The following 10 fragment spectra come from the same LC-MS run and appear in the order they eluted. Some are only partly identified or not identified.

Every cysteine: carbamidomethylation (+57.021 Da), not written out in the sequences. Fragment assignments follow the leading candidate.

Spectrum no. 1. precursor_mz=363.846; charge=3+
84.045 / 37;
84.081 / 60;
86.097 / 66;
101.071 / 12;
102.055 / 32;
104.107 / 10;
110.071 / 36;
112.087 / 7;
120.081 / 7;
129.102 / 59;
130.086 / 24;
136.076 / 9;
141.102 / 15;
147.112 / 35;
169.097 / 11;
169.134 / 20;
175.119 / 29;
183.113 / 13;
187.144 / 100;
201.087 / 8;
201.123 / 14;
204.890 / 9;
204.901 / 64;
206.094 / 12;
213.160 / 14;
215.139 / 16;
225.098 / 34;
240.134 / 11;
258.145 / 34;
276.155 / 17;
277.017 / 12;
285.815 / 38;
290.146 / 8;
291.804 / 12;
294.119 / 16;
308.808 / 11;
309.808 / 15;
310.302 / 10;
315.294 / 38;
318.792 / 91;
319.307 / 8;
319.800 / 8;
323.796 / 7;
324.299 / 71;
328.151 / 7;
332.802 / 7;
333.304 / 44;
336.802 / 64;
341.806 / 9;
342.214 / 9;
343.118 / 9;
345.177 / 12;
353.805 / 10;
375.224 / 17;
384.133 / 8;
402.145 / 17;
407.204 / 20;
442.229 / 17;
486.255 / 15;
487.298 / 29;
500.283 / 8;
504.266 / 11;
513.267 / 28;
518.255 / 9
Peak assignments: y1 175.119; y2 290.146; y4 518.255; b3 345.177; b4 442.229; b3-NH3 328.151; Imm-E-H2O 84.045; Imm-K-NH3 84.081; Imm-L/I 86.097; Imm-E 102.055; Imm-R-NH3 112.087
Best match: TKDPEDLDR at M+1
How sure: 70%
Not ruled out: none of these (confidence 30%)

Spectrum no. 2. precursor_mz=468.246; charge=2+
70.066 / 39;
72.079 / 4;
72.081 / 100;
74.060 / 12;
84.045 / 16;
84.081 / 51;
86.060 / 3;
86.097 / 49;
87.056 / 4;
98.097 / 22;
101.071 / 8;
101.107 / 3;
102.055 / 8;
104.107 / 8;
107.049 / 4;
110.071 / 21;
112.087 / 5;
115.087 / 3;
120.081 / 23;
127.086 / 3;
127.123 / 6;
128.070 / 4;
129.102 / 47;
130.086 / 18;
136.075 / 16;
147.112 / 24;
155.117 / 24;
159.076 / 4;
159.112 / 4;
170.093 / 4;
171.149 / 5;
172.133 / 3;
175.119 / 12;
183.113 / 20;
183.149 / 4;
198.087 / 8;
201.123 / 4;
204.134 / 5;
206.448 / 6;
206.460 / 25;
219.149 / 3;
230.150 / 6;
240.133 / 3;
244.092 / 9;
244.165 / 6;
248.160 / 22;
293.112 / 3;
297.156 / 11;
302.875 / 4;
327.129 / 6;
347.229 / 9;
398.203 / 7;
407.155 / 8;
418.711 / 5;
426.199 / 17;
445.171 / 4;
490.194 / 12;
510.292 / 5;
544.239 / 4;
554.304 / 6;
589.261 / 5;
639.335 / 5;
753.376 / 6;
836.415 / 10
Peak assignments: none made
Best match: unassigned

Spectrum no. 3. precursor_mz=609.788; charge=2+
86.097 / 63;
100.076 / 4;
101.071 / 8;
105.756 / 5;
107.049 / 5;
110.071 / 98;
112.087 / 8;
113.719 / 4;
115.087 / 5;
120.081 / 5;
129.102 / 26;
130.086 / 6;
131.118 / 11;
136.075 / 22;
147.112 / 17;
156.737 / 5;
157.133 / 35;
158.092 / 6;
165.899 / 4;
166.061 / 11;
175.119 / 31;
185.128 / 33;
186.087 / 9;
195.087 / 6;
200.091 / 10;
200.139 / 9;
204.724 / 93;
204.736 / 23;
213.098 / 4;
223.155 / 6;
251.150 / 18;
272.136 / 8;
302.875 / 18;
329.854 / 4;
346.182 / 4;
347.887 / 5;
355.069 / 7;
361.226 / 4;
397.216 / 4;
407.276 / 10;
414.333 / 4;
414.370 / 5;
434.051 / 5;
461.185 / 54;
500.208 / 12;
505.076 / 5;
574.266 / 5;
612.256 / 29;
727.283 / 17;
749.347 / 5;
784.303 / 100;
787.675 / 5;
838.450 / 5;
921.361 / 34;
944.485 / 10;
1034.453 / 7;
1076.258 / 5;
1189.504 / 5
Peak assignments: y1 175.119; y4 612.256; y5 727.283; y6 784.303; y7 921.361; y7²⁺ 461.185; y8 1034.453; y9²⁺ 574.266; b2 185.128; y1-NH3 158.092; y2-NH3 272.136; a2 157.133; HG internal 195.087; LH-CO internal 223.155; LH internal 251.150; Imm-L/I 86.097; Imm-H 110.071; Imm-R-NH3 112.087; Imm-Y 136.075
Best match: ALLHGN[Deamidated]CYNR
How sure: 98%
Not ruled out: nothing close
Modified residues: deamidation on N6; Calculated mass: 1217.5611 Da; Stretches of unproven order: C7-N9

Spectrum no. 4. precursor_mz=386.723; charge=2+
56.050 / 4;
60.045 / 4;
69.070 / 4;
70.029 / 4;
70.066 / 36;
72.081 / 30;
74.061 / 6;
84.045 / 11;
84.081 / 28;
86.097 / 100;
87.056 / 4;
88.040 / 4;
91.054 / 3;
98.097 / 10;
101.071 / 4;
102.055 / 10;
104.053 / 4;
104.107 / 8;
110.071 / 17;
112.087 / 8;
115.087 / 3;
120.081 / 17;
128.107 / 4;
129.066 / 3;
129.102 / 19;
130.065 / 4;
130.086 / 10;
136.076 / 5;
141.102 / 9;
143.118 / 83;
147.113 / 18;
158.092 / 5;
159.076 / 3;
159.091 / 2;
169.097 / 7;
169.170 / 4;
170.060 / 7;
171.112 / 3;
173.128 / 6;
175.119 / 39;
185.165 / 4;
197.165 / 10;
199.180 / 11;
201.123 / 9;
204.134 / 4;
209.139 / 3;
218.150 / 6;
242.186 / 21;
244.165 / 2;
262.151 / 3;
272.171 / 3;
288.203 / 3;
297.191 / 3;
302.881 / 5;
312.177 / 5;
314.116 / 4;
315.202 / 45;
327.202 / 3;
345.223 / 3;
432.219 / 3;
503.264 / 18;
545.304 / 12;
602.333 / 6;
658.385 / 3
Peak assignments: y1 147.113; y2 218.150; y6 602.333; b1 171.112; b3 327.202; y1-H2O 129.102; y1-NH3 130.086; y2-NH3 201.123; a1 143.118; Imm-P 70.066; Imm-V 72.081; Imm-K-NH3 84.081; Imm-M 104.053
Best match: [Acetyl]-KGVPMAK
How sure: 25%
Not ruled out: K[Acetyl]GVPMAK (confidence 15%); [Acetyl]-KGVMPAK (confidence 15%); none of these (confidence 45%)

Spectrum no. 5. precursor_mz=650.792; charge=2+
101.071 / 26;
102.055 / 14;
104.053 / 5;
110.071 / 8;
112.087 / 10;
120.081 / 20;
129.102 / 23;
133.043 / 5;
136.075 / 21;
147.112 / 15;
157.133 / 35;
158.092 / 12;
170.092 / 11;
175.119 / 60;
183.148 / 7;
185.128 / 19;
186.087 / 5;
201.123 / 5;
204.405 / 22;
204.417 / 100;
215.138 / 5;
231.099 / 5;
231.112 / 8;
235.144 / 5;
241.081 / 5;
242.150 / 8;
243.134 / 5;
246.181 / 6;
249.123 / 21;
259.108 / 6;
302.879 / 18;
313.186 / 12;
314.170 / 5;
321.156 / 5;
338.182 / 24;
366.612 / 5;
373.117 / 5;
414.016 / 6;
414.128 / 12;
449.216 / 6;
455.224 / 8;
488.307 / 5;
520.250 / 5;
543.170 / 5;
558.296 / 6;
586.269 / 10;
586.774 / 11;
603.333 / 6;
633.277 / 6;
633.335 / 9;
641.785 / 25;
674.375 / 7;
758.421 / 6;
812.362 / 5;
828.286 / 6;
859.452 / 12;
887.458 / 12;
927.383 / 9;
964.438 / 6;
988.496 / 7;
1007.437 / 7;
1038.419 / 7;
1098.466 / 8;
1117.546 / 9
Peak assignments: y1 175.119; y5 558.296; y7 758.421; y8 887.458; b3 414.128; b4 543.170; b8 927.383; y1-NH3 158.092; prec-H2O²⁺ 641.785; Imm-Q 101.071; Imm-E 102.055; Imm-R-NH3 112.087; Imm-F 120.081
Best match: EFDELSPSAQR plus a sodium ion in place of a proton (+21.982 Da), site not determined
How sure: 90%
Not ruled out: nothing close

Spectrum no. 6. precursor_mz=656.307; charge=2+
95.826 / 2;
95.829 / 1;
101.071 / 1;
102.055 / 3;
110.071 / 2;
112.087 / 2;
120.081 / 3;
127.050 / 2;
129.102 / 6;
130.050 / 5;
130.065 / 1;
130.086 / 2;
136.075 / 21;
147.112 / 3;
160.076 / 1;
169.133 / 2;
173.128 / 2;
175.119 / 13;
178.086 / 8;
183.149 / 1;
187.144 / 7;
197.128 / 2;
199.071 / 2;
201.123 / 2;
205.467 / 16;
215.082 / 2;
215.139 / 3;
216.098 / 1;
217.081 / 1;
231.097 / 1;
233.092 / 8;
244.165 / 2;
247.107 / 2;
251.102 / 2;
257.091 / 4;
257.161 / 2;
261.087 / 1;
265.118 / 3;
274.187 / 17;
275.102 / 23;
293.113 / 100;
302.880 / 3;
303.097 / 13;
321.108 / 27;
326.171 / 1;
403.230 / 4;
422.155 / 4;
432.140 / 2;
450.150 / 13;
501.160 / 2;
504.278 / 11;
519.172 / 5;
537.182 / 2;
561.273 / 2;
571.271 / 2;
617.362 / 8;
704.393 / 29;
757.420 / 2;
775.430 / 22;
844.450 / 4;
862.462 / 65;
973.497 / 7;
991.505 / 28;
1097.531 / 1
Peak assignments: y1 175.119; y2 274.187; y3 403.230; y4 504.278; y5 617.362; y6 704.393; y7 775.430; y8 862.462; y9 991.505; b2 321.108; b3 450.150; b4 537.182; y2-NH3 257.161; y7-H2O 757.420; y8-H2O 844.450; y9-H2O 973.497; b2-H2O 303.097; b3-H2O 432.140; b4-H2O 519.172; a1 130.050; a2 293.113; a3 422.155; SL-CO internal 173.128; LT-CO internal 187.144; LT-H2O internal 197.128; ES-H2O internal 199.071; SL internal 201.123; LT internal 215.139; ES internal 217.081; TE internal 231.097; Imm-E 102.055; Imm-R-NH3 112.087; Imm-Y 136.075
Best match: [Acetyl]-DYESASLTEVR
How sure: 75%
Not ruled out: none of these (confidence 25%)

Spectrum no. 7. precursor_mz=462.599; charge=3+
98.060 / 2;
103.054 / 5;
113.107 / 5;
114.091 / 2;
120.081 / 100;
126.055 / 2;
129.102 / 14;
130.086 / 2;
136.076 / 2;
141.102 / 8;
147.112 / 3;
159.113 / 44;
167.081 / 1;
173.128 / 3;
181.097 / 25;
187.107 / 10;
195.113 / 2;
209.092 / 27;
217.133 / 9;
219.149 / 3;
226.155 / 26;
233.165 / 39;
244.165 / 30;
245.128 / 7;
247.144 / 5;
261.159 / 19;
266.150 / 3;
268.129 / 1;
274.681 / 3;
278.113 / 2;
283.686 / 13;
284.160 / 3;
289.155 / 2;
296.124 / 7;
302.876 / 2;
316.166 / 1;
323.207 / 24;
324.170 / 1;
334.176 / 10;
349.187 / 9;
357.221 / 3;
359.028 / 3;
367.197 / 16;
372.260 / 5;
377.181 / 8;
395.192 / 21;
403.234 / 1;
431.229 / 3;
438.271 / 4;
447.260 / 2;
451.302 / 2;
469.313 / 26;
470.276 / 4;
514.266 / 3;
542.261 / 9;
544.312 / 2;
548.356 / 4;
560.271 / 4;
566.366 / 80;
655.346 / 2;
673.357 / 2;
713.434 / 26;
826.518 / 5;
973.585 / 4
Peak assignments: none made
Best match: not identified

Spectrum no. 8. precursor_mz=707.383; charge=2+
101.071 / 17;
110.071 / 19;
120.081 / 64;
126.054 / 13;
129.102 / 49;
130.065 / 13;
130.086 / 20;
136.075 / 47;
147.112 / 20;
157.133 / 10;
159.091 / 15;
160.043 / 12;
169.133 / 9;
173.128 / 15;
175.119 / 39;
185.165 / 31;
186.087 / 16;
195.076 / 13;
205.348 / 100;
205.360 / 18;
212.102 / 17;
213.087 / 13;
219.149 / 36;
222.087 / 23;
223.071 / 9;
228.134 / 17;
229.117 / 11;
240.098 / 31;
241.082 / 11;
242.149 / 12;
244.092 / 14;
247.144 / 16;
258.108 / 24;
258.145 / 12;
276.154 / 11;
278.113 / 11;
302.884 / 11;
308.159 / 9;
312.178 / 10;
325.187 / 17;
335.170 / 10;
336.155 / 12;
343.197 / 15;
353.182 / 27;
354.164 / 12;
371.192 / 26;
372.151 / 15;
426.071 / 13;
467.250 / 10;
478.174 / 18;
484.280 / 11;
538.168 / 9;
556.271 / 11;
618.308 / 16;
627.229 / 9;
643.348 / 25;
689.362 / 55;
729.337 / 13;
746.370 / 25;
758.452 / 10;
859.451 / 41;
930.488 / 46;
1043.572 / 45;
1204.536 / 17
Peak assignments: y1 147.112; y2 276.154; y5 618.308; y6 746.370; y7 859.451; y8 930.488; y9 1043.572; b2 258.108; b3 371.192; b4 484.280; y1-H2O 129.102; y1-NH3 130.086; y2-H2O 258.145; y6-NH3 729.337; b2-H2O 240.098; b2-NH3 241.082; b3-H2O 353.182; b3-NH3 354.164; b4-NH3 467.250; a3 343.197; QNE internal 372.151; Imm-Q 101.071
Best match: [Acetyl]-QSILAIQNEVEK
How sure: 70%
Not ruled out: none of these (confidence 30%)

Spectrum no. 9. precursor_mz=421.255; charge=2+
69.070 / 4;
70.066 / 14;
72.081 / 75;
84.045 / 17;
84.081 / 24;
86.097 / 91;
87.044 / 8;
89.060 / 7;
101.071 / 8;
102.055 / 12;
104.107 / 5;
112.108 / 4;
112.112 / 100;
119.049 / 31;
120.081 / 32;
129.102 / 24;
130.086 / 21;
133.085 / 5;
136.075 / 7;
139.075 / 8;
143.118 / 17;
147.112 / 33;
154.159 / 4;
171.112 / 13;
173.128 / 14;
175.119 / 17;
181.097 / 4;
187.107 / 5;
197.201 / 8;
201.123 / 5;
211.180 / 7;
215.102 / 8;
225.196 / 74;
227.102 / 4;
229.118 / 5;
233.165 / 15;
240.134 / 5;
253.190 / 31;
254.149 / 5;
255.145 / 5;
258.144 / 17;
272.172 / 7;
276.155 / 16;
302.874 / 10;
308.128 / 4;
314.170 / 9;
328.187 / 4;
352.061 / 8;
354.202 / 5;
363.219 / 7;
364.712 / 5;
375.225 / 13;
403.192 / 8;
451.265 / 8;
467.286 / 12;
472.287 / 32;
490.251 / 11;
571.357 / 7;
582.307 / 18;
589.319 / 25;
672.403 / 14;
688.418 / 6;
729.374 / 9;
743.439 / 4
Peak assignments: y1 147.112; y2 276.155; y3 375.225; y4 490.251; y5 589.319; b2 253.190; b4 467.286; y1-H2O 129.102; y1-NH3 130.086; y2-H2O 258.144; a1 112.112; a2 225.196; VD-CO internal 187.107; VE-CO internal 201.123; VD internal 215.102; VE internal 229.118; VDV internal 314.170; LVD internal 328.187; Imm-V 72.081; Imm-E-H2O 84.045; Imm-K-NH3 84.081; Imm-L/I 86.097; Imm-E 102.055
Best match: [Delta:H(2)C(2)]-ILVDVEK
How sure: 85%
Not ruled out: none of these (confidence 15%)
Modified residues: an acetaldehyde adduct on the N-terminus; Calculated mass: 840.4957 Da; Stretches of unproven order: I1-L2

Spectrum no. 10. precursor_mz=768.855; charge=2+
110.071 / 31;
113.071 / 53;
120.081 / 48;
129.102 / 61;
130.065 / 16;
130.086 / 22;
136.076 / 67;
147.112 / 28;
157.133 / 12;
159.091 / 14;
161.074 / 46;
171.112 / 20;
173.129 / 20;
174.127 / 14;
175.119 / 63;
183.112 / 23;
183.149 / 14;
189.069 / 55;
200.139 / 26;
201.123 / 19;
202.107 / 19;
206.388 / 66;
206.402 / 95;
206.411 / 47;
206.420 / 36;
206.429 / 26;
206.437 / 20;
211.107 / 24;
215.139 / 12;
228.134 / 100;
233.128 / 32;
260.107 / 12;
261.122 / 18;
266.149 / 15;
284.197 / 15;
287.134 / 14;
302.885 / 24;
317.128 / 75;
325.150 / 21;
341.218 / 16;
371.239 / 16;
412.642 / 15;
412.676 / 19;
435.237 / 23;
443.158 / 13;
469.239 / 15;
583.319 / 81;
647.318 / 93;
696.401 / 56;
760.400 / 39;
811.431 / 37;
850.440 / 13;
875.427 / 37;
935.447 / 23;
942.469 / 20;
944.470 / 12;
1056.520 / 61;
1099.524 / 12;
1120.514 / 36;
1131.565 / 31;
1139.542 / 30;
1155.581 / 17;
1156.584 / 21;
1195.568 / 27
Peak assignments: y1 175.119; y3 435.237; y5 647.318; y6 760.400; y7 875.427; y9 1120.514; b2 189.069; b3 317.128; y3-CH4SO 371.239; y5-CH4SO 583.319; y6-CH4SO 696.401; y7-CH4SO 811.431; y8-CH4SO 942.469; y9-CH4SO 1056.520; y10-CH4SO 1155.581; a2 161.074; y10-CH4SO iso1 1156.584
Best match: GMQVNMDIPDM[Oxidation]LR at M+1
How sure: 99%
Not ruled out: nothing close
Modified residues: oxidation on M11; Calculated mass: 1534.6942 Da; Stretches of unproven order: G1-M2, N5-M6, P9-D10, M11-L12

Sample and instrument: The sample under study is from Mus musculus. The sample: genotype: wild type; treatment: IgG control pull-down. The protease here was trypsin. MS/MS on Q Exactive, fragmentation by HCD.